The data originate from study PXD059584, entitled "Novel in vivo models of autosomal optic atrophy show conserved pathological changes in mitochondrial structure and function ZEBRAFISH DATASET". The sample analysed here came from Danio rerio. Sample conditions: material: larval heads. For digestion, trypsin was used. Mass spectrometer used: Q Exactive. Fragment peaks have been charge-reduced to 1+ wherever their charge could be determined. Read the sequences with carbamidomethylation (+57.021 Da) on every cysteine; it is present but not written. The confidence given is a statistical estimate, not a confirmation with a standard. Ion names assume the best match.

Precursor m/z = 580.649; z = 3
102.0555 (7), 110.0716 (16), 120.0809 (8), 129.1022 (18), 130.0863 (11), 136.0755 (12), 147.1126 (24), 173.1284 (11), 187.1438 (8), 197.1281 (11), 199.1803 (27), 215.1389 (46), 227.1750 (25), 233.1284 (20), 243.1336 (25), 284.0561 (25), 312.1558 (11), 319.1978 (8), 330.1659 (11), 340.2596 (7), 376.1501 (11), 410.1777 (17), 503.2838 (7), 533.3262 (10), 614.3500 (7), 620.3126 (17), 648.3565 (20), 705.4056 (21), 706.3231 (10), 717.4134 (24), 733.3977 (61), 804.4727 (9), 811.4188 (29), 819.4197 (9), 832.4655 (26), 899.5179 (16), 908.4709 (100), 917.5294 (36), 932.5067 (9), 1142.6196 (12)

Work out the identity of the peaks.
110.07 immonium H
129.10 y1-H2O
130.09 y1-NH3
136.08 immonium Y
147.11 y1
187.14 internal-TL-CO
197.13 internal-VP
199.18 internal-LL-CO
215.14 internal-TL
227.18 internal-LL
312.16 internal-DTL-H2O
319.20 y3
330.17 internal-DTL
376.15 internal-PYD
410.18 b5
533.33 y5
620.31 b7
648.36 y6
705.41 a8
733.40 b8
804.47 a9
811.42 y7
832.47 b9
908.47 y8

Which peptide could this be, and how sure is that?
GGGTHPLLVPYDTLTAK
ID confidence: near certain
Close rivals: none

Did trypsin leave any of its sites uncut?
No site was missed.

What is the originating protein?
Ryanodine receptor 1 (ryr1b, A0A8M6YTI2), residues 2929 to 2945; the same sequence is also encoded elsewhere (other genes: 1).